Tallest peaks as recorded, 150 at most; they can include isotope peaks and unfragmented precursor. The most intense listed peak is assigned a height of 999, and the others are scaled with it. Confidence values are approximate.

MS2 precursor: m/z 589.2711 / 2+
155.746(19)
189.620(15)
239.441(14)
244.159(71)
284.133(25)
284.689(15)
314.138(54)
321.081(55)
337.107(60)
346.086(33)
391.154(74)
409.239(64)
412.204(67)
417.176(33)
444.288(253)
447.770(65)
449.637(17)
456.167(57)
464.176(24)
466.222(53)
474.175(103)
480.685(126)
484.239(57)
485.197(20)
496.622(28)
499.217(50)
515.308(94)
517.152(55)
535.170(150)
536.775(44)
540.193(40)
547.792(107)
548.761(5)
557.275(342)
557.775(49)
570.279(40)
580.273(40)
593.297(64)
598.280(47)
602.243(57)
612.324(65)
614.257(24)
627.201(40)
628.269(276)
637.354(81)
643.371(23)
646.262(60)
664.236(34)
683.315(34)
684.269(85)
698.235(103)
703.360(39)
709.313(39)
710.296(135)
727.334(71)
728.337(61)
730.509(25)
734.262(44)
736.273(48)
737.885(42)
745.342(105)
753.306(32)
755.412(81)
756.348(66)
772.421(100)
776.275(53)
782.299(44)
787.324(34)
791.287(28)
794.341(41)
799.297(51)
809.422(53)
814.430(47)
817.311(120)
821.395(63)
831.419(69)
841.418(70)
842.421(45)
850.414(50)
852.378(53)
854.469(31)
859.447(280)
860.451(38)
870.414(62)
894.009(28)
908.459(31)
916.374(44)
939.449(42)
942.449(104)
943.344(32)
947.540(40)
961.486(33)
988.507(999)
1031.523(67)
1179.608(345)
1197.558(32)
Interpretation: (ac)-M(ox)ESEQATVPK
Match confidence: high
PTMs: acetylation on the N-terminus and oxidation on M1
Molecular formula: C48H80N12O20S
Mass error: -4.8 ppm
Matched intensity: 35%
Bond coverage: 5 of 9
Neutral mass: 1176.528 Da
Identified fragments: y4+ 444.29, b4-H2O+ 517.15, b4+ 535.17, prec-CH4SO++ 557.28, prec-CH4SO++ isotope 557.78, prec-H2O++ 580.27, y6+ 643.37, b6+ 734.26, y7+ 772.42, b7-H2O+ 817.31, y8+ 859.45, y8+ isotope 860.45, b8-H2O+ 916.37, y9+ 988.51

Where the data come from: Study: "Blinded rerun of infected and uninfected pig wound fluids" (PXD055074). Species sampled: Sus scrofa domesticus. The sample: material: wound fluid from dressing; time: 24 hours post infection (day 1); extract: endogenous peptides (30 kDa filtrate). Digestion protease: trypsin. Run on timsTOF HT.